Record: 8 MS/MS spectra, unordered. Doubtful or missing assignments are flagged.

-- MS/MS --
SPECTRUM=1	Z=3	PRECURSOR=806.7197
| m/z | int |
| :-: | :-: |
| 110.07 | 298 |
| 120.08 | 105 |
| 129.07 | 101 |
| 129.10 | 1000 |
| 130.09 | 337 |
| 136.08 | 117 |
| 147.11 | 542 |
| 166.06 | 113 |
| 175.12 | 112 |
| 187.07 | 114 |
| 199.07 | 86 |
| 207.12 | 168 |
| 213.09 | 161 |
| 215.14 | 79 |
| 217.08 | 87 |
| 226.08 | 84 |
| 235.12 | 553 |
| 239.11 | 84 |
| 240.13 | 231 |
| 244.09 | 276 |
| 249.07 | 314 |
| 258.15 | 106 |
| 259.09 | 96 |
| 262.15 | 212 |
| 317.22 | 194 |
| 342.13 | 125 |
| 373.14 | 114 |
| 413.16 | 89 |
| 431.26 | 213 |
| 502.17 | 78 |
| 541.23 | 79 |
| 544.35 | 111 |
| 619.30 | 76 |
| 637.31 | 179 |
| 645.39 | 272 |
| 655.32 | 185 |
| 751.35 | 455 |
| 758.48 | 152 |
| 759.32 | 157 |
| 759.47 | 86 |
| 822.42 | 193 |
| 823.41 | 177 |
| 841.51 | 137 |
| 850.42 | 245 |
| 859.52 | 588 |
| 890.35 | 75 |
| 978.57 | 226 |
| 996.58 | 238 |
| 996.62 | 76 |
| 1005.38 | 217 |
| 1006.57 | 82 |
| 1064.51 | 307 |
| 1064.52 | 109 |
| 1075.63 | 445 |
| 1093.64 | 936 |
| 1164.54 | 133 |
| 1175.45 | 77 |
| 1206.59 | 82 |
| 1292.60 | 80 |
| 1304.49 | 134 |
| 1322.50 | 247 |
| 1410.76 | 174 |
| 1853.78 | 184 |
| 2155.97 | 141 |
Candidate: KENEEEMDTSEPHTLTINGLK at M+3 (confidence 0.99)
Peak annotations: 110.07 = Imm-H | 129.10 = y1-H2O | 130.09 = y1-NH3 | 147.11 = y1 | 199.07 = int. DT-H2O | 207.12 = int. PH-CO | 215.14 = int. TL | 217.08 = int. DT | 226.08 = int. EN-H2O | 235.12 = int. PH | 239.11 = int. HT | 240.13 = b2-H2O | 244.09 = int. EN | 258.15 = b2 | 259.09 = int. EE | 317.22 = y3 | 373.14 = int. ENE | 431.26 = y4 | 502.17 = int. ENEE | 544.35 = y5 | 645.39 = y6 | 758.48 = y7 | 759.32 = b6 | 841.51 = y8-H2O | 859.52 = y8 | 890.35 = b7 | 978.57 = y9-H2O | 996.58 = y9 | 1005.38 = b8 | 1075.63 = y10-H2O | 1093.64 = y10 | 1175.45 = b10-H2O | 1304.49 = b11-H2O | 1322.50 = b11 | 1410.76 = y13 | 1853.78 = b16-H2O

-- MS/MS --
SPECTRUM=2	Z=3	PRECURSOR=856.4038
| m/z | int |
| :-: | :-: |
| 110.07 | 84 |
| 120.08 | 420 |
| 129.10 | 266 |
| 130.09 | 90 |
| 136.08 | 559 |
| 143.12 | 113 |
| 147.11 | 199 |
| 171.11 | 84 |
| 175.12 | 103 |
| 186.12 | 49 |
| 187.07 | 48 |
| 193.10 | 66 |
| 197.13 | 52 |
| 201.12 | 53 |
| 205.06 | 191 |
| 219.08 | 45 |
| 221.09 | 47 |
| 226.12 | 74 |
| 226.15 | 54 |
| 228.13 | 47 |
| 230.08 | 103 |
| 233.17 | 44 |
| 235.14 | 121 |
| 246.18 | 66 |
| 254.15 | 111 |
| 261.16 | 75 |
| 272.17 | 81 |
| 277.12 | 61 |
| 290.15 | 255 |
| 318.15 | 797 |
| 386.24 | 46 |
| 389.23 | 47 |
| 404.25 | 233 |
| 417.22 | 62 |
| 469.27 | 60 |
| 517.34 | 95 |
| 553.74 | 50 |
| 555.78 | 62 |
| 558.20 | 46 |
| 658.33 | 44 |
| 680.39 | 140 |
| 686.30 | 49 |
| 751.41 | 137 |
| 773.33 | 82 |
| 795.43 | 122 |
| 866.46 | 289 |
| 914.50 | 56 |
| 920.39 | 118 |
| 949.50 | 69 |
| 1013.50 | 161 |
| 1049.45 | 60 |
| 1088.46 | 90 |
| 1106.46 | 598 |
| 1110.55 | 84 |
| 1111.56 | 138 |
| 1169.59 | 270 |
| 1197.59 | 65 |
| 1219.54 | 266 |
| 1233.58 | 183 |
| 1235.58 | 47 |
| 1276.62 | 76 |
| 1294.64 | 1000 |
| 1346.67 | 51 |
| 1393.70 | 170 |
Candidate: KPETDDSFEGILGYM(ox)ADYLGTVK at M+2 (confidence 0.90)
Peak annotations: 120.08 = Imm-F | 129.10 = y1-H2O | 130.09 = y1-NH3 | 136.08 = Imm-Y | 143.12 = int. GI-CO | 147.11 = y1 | 171.11 = int. GI | 187.07 = int. EG | 193.10 = int. GY-CO | 201.12 = int. TV | 219.08 = int. M(ox)A | 221.09 = int. GY | 226.15 = b2 | 246.18 = y2 | 277.12 = int. FE | 386.24 = y4-H2O | 404.25 = y4 | 517.34 = y5 | 553.74 = b10^2 | 558.20 = int. PETDD | 680.39 = y6 | 686.30 = b6 | 773.33 = b7 | 795.43 = y7 | 866.46 = y8 | 920.39 = b8 | 949.50 = y9-CH4SO | 1013.50 = y9 | 1049.45 = b9 | 1088.46 = b10-H2O | 1106.46 = b10 | 1169.59 = y11-CH4SO | 1219.54 = b11 | 1233.58 = y11 | 1346.67 = y12

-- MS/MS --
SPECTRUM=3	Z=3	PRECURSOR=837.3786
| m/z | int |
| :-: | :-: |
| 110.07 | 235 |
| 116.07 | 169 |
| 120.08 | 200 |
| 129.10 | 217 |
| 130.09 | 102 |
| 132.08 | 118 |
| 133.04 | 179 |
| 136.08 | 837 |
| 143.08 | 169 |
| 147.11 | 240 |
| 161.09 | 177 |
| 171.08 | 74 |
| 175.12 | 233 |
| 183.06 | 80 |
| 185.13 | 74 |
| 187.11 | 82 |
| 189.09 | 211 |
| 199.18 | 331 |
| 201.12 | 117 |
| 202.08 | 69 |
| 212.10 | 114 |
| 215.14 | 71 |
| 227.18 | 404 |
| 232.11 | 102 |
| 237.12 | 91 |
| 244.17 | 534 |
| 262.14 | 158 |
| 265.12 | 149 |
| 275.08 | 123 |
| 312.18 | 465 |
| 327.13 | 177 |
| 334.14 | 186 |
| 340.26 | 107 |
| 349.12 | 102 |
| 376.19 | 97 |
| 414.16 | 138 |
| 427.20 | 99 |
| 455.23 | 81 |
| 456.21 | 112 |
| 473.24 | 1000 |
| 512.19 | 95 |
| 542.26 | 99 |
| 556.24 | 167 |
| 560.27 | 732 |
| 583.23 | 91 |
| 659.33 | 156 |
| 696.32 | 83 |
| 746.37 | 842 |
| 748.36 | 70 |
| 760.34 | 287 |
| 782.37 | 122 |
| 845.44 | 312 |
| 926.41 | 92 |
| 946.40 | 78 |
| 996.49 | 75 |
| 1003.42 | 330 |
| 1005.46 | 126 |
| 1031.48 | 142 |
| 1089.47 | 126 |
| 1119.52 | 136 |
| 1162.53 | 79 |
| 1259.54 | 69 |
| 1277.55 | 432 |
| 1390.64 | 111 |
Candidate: STYTELAHQMDINC(cam)VSVSPNDK at M+1 (confidence 0.65) or STYTELAHQMDIN(deam)C(cam)VSVSPNDK (confidence 0.20)
A deamidated peptide is hard to tell from a heavier isotope of the unmodified one.
Peak annotations, taking the likeliest candidate: 110.07 = Imm-H | 129.10 = y1-H2O | 130.09 = y1-NH3 | 133.04 = Imm-C(cam) | 136.08 = Imm-Y | 147.11 = y1 | 161.09 = a2 | 171.08 = b2-H2O | 185.13 = int. LA | 187.11 = int. VS | 189.09 = b2 | 212.10 = int. PN | 237.12 = y4^2 | 262.14 = y2 | 265.12 = int. TY | 275.08 = int. NC(cam) | 327.13 = int. PND | 334.14 = b3-H2O | 376.19 = y3 | 414.16 = int. SPND | 455.23 = y4-H2O | 456.21 = y4-NH3 | 473.24 = y4 | 512.19 = int. HQMD | 542.26 = y5-H2O | 560.27 = y5 | 659.33 = y6 | 746.37 = y7 | 748.36 = b7-H2O | 845.44 = y8 | 1005.46 = y9 | 1031.48 = b9 | 1119.52 = y10 | 1162.53 = b10 | 1259.54 = b11-H2O | 1277.55 = b11 | 1390.64 = b12

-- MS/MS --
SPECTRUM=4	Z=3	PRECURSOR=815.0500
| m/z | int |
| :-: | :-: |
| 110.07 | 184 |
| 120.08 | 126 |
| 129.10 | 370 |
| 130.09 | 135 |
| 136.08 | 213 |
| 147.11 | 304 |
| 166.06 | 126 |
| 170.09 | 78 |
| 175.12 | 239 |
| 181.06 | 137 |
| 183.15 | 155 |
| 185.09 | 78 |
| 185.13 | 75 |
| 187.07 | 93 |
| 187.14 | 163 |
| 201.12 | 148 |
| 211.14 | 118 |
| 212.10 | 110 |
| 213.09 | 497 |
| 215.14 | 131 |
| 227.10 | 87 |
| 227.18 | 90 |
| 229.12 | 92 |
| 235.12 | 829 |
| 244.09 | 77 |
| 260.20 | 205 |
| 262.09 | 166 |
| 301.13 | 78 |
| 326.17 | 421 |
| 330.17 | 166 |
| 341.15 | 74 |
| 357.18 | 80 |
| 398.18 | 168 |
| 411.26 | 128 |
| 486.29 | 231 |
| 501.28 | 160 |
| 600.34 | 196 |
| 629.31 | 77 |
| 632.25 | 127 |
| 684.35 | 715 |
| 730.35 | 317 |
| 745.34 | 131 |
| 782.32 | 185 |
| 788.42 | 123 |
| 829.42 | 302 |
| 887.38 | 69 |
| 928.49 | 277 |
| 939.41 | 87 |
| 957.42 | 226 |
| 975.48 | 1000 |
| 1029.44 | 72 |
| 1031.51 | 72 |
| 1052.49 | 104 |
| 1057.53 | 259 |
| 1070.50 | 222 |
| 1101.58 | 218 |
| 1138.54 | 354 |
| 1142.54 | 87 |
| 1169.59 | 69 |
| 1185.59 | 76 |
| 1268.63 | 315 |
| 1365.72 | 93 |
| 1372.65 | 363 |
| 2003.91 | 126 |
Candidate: LPDIGEDSKDPHYPYDNPELK at M+1 (confidence 0.90)
Peak annotations: 110.07 = Imm-H | 129.10 = y1-H2O | 130.09 = y1-NH3 | 136.08 = Imm-Y | 147.11 = y1 | 183.15 = a2 | 211.14 = b2 | 260.20 = y2 | 326.17 = b3 | 341.15 = int. NPE | 398.18 = int. PHY | 486.29 = y4 | 600.34 = y5 | 629.31 = y10-H2O^2 | 975.48 = y8 | 1052.49 = b10-H2O | 1070.50 = b10 | 1138.54 = y9 | 1372.65 = y11 | 2003.91 = y17

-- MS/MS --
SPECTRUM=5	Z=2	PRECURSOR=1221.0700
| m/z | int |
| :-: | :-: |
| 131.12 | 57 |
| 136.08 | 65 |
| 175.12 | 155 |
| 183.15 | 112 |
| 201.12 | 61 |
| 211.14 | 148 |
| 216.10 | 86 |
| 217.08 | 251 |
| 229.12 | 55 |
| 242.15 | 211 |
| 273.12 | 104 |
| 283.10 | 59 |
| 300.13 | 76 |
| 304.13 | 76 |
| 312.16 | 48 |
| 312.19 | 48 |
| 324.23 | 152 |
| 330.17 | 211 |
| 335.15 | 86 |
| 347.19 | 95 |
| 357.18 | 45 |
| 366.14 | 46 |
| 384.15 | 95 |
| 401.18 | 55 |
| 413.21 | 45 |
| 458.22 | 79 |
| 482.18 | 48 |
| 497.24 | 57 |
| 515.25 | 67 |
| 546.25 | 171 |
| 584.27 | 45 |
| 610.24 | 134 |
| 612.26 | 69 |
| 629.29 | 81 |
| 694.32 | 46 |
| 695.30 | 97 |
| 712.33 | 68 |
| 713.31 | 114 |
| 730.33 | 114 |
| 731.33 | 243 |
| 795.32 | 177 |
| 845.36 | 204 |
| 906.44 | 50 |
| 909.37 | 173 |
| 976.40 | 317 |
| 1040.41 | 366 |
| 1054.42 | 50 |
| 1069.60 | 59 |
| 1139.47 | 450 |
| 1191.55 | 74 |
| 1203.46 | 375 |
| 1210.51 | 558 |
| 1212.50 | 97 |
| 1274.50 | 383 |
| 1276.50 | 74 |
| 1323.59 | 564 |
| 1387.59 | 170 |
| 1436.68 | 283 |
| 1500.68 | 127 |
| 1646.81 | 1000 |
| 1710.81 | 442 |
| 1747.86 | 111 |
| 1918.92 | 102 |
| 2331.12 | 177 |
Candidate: TDLQGNTPLLLAYMNGQGAM(ox)C(cam)R at M+1 (confidence 0.98)
Peak annotations: 136.08 = Imm-Y | 175.12 = y1 | 217.08 = b2 | 273.12 = int. GNT | 300.13 = int. QGN | 312.16 = b3-H2O | 312.19 = int. TPL | 324.23 = int. PLL | 330.17 = b3 | 335.15 = y2 | 357.18 = int. DLQ | 401.18 = int. QGNT | 458.22 = b4 | 482.18 = y3 | 497.24 = b5-H2O | 515.25 = b5 | 546.25 = y5-CH4SO | 610.24 = y5 | 612.26 = b6-NH3 | 629.29 = b6 | 712.33 = b7-H2O | 713.31 = b7-NH3 | 730.33 = b7 | 731.33 = y7-CH4SO | 795.32 = y7 | 845.36 = y8-CH4SO | 906.44 = y16^2 | 909.37 = y8 | 976.40 = y9-CH4SO | 1040.41 = y9 | 1139.47 = y10-CH4SO | 1203.46 = y10 | 1210.51 = y11-CH4SO | 1274.50 = y11 | 1323.59 = y12-CH4SO | 1387.59 = y12 | 1436.68 = y13-CH4SO | 1500.68 = y13 | 1646.81 = y15-CH4SO | 1710.81 = y15 | 1747.86 = y16-CH4SO | 1918.92 = y18-CH4SO

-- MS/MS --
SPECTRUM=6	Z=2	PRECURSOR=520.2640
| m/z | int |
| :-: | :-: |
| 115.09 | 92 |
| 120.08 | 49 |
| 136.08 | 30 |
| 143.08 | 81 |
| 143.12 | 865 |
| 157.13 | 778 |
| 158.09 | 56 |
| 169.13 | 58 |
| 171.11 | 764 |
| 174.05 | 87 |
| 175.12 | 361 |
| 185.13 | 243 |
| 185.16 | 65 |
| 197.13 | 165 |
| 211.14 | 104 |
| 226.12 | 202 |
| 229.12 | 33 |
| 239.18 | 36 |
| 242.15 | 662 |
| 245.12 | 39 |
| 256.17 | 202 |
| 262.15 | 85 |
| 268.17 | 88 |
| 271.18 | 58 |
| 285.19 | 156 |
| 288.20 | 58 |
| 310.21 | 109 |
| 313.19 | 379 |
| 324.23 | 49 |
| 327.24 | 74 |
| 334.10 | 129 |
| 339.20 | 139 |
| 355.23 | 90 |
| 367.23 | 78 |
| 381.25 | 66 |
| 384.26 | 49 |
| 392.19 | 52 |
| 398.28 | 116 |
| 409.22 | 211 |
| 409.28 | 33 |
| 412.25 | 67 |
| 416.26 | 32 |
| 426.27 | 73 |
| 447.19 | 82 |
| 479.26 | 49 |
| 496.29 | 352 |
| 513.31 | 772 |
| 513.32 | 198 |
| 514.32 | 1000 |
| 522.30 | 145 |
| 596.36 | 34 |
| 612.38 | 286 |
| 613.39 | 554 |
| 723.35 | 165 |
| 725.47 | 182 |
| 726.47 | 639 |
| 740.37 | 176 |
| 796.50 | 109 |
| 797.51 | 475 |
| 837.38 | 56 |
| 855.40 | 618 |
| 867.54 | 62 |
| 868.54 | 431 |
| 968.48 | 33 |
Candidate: ALDW(diox)IFSR (confidence 0.90)
Peak annotations: 120.08 = Imm-F | 157.13 = a2 | 158.09 = y1-NH3 | 175.12 = y1 | 185.13 = b2 | 245.12 = y2-NH3 | 262.15 = y2 | 392.19 = y3-NH3 | 409.22 = y3 | 447.19 = int. LDW(diox) | 522.30 = y4 | 723.35 = y5-NH3 | 740.37 = y5 | 837.38 = y6-H2O | 855.40 = y6 | 968.48 = y7

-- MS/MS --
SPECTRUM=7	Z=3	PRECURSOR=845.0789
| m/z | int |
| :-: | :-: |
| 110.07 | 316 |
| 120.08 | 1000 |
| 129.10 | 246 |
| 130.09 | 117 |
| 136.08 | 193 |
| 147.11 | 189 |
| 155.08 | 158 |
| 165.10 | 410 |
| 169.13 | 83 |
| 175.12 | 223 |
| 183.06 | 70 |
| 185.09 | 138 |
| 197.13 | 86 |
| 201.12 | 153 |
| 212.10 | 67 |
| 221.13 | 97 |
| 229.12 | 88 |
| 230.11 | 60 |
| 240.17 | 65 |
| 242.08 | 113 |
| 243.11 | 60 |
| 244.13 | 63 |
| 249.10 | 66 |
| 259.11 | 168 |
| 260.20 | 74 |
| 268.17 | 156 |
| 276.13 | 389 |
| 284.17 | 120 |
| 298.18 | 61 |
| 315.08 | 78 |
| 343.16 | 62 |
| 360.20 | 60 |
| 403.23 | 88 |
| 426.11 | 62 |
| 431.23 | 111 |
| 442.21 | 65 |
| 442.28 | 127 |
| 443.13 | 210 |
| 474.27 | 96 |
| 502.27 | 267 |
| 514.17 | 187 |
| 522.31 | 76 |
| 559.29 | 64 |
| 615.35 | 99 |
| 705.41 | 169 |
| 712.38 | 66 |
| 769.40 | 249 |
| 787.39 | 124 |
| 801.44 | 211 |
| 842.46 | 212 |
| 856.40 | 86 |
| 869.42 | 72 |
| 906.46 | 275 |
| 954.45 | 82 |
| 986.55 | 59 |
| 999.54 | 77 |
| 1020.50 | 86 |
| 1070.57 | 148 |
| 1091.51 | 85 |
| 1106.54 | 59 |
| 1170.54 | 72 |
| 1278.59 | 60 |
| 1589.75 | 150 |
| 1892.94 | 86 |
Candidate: FQTTVPGIYAIGDC(triox)IHGPM(ox)LAHK (confidence 0.35) or another sequence or form (confidence 0.65)
Peak annotations: 110.07 = Imm-H | 120.08 = Imm-F | 129.10 = y1-H2O | 130.09 = y1-NH3 | 136.08 = Imm-Y | 147.11 = y1 | 259.11 = b2-NH3 | 268.17 = int. PGI | 276.13 = b2 | 298.18 = int. TVP | 431.23 = int. PGIY | 502.27 = int. PGIYA | 559.29 = b5-H2O | 615.35 = int. PGIYAI | 705.41 = y7-CH4SO | 712.38 = y6 | 769.40 = y7 | 842.46 = y8-CH4SO | 906.46 = y8 | 1106.54 = y10-CH4SO | 1170.54 = y10 | 1278.59 = y12-CH4SO | 1892.94 = y18-CH4SO

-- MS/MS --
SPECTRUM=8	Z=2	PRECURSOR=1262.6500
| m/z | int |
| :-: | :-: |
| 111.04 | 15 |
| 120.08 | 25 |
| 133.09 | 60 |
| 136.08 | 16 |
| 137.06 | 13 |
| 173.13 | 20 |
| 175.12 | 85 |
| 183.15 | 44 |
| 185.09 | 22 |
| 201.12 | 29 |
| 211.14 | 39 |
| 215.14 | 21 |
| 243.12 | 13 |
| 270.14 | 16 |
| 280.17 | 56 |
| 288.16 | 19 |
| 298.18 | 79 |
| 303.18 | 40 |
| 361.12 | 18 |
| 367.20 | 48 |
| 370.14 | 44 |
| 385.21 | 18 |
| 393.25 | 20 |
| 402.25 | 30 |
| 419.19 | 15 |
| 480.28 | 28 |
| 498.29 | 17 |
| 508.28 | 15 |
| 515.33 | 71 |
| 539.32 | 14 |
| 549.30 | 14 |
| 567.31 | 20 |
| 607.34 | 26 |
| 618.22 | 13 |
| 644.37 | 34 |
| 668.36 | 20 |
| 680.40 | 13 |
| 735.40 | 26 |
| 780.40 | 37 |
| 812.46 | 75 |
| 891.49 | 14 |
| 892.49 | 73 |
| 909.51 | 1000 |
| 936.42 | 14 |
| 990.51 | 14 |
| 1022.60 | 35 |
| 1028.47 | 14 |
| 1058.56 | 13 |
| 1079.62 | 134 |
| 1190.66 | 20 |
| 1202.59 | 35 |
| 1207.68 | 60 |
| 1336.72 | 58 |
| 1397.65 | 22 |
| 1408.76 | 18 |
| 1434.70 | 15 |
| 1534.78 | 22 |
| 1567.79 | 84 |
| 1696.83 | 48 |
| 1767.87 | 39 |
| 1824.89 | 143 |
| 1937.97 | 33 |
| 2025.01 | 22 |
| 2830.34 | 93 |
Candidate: SLSPLSLGAEC(cam)AEQGLPPAELVQR at M+2 (confidence 0.99)
Peak annotations: 173.13 = a2 | 175.12 = y1 | 183.15 = int. PL-CO | 185.09 = int. SP | 201.12 = b2 | 211.14 = int. PL | 270.14 = b3-H2O | 280.17 = int. LSP-H2O | 288.16 = b3 | 298.18 = int. LSP | 303.18 = y2 | 361.12 = int. AEC(cam) | 367.20 = b4-H2O | 385.21 = b4 | 402.25 = y3 | 480.28 = b5-H2O | 498.29 = b5 | 508.28 = int. PPAEL | 515.33 = y4 | 539.32 = int. PLSLGA | 567.31 = b6-H2O | 607.34 = int. PPAELV | 644.37 = y5 | 680.40 = b7-H2O | 812.46 = y7 | 892.49 = y8-NH3 | 909.51 = y8 | 1022.60 = y9 | 1079.62 = y10 | 1190.66 = y11-NH3 | 1207.68 = y11 | 1336.72 = y12 | 1567.79 = y14 | 1696.83 = y15 | 1767.87 = y16 | 1824.89 = y17 | 1937.97 = y18 | 2025.01 = y19

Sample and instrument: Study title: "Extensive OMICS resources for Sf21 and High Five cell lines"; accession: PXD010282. Species listed for the study: Spodoptera frugiperda and Trichoplusia ni. Digestion of the proteins employed trypsin. Charge deconvolution was applied to those fragments whose charge was readable.